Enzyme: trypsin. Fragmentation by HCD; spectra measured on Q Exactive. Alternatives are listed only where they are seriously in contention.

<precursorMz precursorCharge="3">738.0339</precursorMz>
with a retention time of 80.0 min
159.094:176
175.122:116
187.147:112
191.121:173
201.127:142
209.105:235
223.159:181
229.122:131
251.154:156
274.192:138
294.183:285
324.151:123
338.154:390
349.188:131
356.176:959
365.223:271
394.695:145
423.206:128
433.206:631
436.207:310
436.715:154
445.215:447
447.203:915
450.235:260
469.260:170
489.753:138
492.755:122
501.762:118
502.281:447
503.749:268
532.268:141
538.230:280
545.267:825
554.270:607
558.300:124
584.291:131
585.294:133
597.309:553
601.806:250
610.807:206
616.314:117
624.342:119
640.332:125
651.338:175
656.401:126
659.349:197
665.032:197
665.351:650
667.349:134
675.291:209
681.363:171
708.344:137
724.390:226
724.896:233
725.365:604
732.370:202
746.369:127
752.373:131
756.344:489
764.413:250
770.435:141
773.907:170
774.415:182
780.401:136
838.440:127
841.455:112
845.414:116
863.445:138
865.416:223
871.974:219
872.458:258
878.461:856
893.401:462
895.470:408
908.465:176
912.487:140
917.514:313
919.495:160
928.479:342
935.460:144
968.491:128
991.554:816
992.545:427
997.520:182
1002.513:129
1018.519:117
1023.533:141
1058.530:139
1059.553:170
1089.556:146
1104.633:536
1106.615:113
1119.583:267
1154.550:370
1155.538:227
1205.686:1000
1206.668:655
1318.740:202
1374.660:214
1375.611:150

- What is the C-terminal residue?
  R = arginine.

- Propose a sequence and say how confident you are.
  * LLTHWEQMDYGLQFTSSR - confident, 99%

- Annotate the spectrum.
  y1 = 175.122, y3 = 349.188, y4 = 450.235, y5 = 597.309, y6 = 725.365, y7 = 838.440, y8 = 895.470, y9 = 1058.530, b6 = 780.401, b7 = 908.465, b9 = 1154.550, y4-NH3 = 433.206, y6-NH3 = 708.344, y8-NH3 = 878.461, y10-H2O = 1155.538, W immonium = 159.094
Likely interfering peptide: FAHIDGDHLTLLNVYHAFK [z=3] - y2 = 294.183, b3 = 356.176, y3 = 365.223, b4 = 469.260, y4 = 502.281, b5 = 584.291, y5 = 665.351, b7 = 756.344, y6 = 764.413, b8 = 893.401, y9 = 1104.633, y10 = 1205.686